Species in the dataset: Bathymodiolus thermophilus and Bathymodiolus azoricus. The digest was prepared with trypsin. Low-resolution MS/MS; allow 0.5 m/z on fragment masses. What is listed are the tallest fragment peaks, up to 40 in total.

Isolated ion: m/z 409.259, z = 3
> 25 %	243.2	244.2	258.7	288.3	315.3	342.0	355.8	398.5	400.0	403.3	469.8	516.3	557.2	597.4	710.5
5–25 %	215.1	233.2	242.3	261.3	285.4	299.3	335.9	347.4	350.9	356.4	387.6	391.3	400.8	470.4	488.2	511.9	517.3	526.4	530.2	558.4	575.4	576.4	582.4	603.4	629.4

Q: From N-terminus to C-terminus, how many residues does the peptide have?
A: Length: 11 residues.

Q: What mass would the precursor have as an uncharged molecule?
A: Computed: 1224.755 Da. Method: (m/z − 1.00728) × 3.

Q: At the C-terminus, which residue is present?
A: Arginine, R.

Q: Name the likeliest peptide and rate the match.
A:
#1 IKQGVAIIDIR (0.99)

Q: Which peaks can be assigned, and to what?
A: 288.3 [y2], 403.3 [y3], 516.3 [y4], 258.7 [y4++], 629.4 [y5], 315.3 [y5++], 350.9 [y6++], 557.2 [y10++], 242.3 [b2], 597.4 [b6], 299.3 [b6++], 710.5 [b7], 355.8 [b7++], 469.8 [b9++], 526.4 [b5 or b10++], 517.3 [y4 iso1]

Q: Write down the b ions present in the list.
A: b2, b6, b7 and b9.

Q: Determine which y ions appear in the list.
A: y2, y3, y4, y5, y6 and y10.

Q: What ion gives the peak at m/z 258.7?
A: Peak m/z 258.7 -> y4++: the last 4 residues (IDIR), charge 2+.

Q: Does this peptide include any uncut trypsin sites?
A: 1 left uncut: after K2.